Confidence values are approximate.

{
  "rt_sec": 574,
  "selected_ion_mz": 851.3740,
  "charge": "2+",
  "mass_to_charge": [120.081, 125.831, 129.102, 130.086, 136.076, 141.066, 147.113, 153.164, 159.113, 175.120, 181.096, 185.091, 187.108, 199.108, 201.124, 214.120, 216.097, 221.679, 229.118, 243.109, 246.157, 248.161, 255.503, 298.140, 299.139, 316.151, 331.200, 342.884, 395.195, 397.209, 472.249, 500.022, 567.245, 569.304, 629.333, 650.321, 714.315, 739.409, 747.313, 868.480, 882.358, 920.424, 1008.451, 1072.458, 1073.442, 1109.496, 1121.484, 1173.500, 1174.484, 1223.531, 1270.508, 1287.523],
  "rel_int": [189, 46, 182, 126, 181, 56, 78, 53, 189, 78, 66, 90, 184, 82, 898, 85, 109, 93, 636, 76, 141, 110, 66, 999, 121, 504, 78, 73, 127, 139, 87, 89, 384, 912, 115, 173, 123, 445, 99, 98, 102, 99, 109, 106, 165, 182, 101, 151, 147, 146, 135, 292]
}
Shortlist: {"DLSVNTGDWFGDM(+15.99)TK": "99%"}
Elemental formula: C73H108N18O27S | Intensity explained: 66% | Bonds covered: 10 of 14 | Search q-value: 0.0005
Ion assignments: y(1) = 147.113; y(2) = 248.161; y(3) = 395.195; y(5) = 567.245; y(6) = 714.315; y(9) = 1072.458; y(10) = 1173.500; y(11) = 1287.523; b(2) = 229.118; b(3) = 316.151; y(1)-H2O = 129.102; y(1)-NH3 = 130.086; y(3)-CH4SO = 331.200; y(6)-CH4SO = 650.321; y(9)-CH4SO = 1008.451; y(10)-CH4SO = 1109.496; y(11)-CH4SO = 1223.531; y(11)-NH3 = 1270.508; b(3)-H2O = 298.140; b(4)-H2O = 397.209; a(2) = 201.124; int SV-CO = 159.113; int SV = 187.108; int VN = 214.120; int NT = 216.097; immonium F = 120.081; b(3)-H2O M+1 = 299.139; y(10) M+1 = 1174.484

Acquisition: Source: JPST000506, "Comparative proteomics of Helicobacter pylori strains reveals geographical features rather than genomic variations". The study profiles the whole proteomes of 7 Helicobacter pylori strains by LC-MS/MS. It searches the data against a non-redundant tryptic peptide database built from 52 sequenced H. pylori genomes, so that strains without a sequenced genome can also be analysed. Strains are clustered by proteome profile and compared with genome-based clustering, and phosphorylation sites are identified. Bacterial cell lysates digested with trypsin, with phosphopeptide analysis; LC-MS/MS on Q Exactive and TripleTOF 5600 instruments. Cleaved with trypsin.